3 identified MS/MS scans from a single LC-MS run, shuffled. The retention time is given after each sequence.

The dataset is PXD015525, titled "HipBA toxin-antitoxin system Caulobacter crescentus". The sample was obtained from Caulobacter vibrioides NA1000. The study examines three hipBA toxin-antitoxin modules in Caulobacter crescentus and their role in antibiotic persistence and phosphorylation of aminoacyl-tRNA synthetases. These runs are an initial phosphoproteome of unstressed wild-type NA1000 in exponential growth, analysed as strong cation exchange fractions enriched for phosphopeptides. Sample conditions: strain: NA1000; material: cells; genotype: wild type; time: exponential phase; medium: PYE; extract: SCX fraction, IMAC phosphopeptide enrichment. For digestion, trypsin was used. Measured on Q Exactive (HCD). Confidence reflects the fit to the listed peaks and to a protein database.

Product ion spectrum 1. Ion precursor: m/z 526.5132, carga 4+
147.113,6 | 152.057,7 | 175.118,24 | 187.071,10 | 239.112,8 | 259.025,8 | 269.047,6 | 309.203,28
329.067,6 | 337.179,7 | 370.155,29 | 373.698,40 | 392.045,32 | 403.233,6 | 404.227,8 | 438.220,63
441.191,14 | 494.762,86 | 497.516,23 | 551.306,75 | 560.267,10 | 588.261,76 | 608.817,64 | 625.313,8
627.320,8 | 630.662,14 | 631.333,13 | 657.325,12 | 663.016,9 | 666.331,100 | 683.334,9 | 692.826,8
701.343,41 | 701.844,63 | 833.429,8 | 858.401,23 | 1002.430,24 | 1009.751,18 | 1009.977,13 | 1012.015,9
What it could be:
1. THMAFLADDLLEGREAGTR, 0.99
Annotation: 175.118 (y1+) | 404.227 (y4+) | 373.698 (y7++) | 438.220 (y8++) | 494.762 (y9++) | 551.306 (y10++) | 608.817 (y11++) | 666.331 (y12++) | 701.844 (y13++) | 239.112 (b2+) | 370.155 (b3+) | 441.191 (b4+) | 588.261 (b5+) | 701.343 (b6+) | 1002.430 (b9+) | 858.401 (y8-NH3+) | 657.325 (y12-H2O++) | 683.334 (b6-H2O+) | 560.267 (a5+) | 187.071 (internal AD) | 403.233 (internal AFLA)
tR = 25.9 min

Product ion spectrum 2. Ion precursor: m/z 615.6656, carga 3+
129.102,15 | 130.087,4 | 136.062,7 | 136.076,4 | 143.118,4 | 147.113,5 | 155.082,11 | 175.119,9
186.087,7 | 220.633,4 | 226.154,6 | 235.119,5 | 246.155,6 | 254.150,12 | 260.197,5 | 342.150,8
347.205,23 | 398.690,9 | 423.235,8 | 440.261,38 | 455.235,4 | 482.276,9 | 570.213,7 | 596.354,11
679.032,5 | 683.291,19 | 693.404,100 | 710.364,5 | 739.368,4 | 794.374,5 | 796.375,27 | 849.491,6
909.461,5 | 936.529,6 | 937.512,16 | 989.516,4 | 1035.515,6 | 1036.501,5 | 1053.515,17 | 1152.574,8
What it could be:
1. HNGGM(ox)GLLLSGVPGVPPAR, 0.99
Annotation: 175.119 (y1+) | 246.155 (y2+) | 440.261 (y4+) | 220.633 (y4++) | 596.354 (y6+) | 693.404 (y7+) | 347.205 (y7++) | 849.491 (y9+) | 936.529 (y10+) | 570.213 (b6+) | 683.291 (b7+) | 342.150 (b7++) | 796.375 (b8+) | 398.690 (b8++) | 909.461 (b9+) | 455.235 (b9++) | 1053.515 (b11+) | 1152.574 (b12+) | 423.235 (y4-NH3+) | 989.516 (b11-CH4SO+) | 1035.515 (b11-H2O+) | 155.082 (internal PG) | 254.150 (internal GVP)
tR = 23.7 min

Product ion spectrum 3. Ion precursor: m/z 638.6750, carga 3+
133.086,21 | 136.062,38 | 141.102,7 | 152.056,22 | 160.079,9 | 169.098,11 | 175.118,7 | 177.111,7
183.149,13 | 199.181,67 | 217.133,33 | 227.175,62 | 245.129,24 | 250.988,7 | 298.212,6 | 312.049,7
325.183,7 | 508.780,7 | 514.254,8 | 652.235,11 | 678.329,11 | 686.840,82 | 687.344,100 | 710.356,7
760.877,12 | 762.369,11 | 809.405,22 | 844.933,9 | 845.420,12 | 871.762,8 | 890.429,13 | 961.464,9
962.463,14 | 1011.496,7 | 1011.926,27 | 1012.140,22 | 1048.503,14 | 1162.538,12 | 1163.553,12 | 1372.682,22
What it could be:
1. LLAPFPLNSAQTFAHMR, 0.99
Annotation: 175.118 (y1+) | 514.254 (y4+) | 762.369 (y6+) | 890.429 (y7+) | 961.464 (y8+) | 1048.503 (y9+) | 1162.538 (y10+) | 1372.682 (y12+) | 686.840 (y12++) | 227.175 (b2+) | 298.212 (b3+) | 678.329 (y12-NH3++) | 199.181 (a2+) | 141.102 (internal AP-CO) | 169.098 (internal AP) | 217.133 (internal PF-CO) | 245.129 (internal PF) | 687.344 (y12++ isotope)
tR = 28.7 min